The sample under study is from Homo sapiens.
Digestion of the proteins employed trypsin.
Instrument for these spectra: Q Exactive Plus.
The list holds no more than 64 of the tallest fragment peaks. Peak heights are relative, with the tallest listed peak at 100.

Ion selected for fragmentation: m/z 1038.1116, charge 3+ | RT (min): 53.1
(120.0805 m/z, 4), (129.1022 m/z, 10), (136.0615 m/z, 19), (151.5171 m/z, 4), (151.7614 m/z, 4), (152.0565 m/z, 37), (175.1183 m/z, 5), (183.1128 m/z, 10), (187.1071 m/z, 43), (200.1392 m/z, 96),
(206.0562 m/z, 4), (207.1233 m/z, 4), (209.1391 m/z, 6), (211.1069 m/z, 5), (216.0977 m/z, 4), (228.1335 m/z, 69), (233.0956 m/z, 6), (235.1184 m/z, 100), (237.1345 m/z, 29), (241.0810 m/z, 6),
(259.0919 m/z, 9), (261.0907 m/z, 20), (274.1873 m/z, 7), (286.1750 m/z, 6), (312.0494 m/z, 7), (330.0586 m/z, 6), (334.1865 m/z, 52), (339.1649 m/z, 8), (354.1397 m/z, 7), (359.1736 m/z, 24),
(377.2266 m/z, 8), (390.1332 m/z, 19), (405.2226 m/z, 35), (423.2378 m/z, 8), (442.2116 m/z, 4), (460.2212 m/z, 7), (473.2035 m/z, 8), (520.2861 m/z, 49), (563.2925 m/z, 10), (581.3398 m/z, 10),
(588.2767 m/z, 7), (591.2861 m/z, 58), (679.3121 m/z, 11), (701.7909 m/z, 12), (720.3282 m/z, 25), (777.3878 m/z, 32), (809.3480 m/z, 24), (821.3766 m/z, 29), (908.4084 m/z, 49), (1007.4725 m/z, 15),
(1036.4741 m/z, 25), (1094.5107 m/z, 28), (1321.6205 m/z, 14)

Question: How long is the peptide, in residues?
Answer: The peptide has 27 residues.

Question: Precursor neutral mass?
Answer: M = (m/z − 1.00728) × 3 = 3111.313 Da.

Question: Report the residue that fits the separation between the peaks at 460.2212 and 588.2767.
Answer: Delta = 128.0555; match: glutamine (Q) (residue mass 128.0586).

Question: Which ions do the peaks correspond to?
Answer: 120.0805 = Imm-F; 187.1071 = y2; 200.1392 = a2; 211.1069 = b2-17; 228.1335 = b2; 286.1750 = y3; 334.1865 = int. PHV; 359.1736 = b3; 390.1332 = int. EME; 405.2226 = y4-18; 423.2378 = y4; 442.2116 = b4-18; 460.2212 = b4; 520.2861 = y5; 588.2767 = b5; 701.7909 = b11^2; 777.3878 = y8; 1007.4725 = y10; 1094.5107 = y11; 1321.6205 = y13

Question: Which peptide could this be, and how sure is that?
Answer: NIMTQQKDS[Phospho]FEMEEVQSTEGEAPHVPA
Reliability: 98%

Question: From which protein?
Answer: Protein ITPRID2 (ITPRID2, P28290), residues 458 to 484.

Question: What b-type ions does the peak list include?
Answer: b2, b3, b4, b5 and b11.

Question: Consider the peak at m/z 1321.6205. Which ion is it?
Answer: That's y13 at m/z 1321.6205, in other words the last 13 residues (VQSTEGEAPHVPA), charge 1+.